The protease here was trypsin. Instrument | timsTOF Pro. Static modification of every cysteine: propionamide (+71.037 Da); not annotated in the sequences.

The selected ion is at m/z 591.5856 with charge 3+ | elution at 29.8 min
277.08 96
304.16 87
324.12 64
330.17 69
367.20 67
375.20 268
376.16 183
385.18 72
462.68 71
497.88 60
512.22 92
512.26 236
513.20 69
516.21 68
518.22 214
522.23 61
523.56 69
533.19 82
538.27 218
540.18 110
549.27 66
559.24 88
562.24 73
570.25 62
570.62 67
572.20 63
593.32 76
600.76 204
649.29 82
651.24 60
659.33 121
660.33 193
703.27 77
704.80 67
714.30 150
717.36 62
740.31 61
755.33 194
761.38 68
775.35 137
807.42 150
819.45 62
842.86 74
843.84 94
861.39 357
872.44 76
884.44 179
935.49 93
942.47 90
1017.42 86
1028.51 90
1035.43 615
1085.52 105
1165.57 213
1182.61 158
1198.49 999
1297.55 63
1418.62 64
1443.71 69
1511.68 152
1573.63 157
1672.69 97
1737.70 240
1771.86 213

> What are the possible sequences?
AQM[+15.9949]EVYCSDFHAER (99%)

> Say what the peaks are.
304.16 → y2
375.20 → y3
512.26 → y4
659.33 → y5
330.17 → y5++
861.39 → y7
1035.43 → y8
518.22 → y8++
1198.49 → y9
1297.55 → y10
649.29 → y10++
1573.63 → y12
1017.42 → y8-H2O
704.80 → y11-H2O++
570.25 → prec-CH4SO+++
277.08 → internal-M[+15.9949]E
376.16 → internal-M[+15.9949]EV
540.18 → internal-YCSD

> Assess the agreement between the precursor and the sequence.
theoretical_mz=591.5837; error=+3.1 ppm.

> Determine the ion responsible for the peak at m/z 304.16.
The ion observed at m/z 304.16 is y2. It represents the last 2 residues (ER), charge 1+.

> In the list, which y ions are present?
y2, y3, y4, y5, y7, y8, y9, y10 and y12.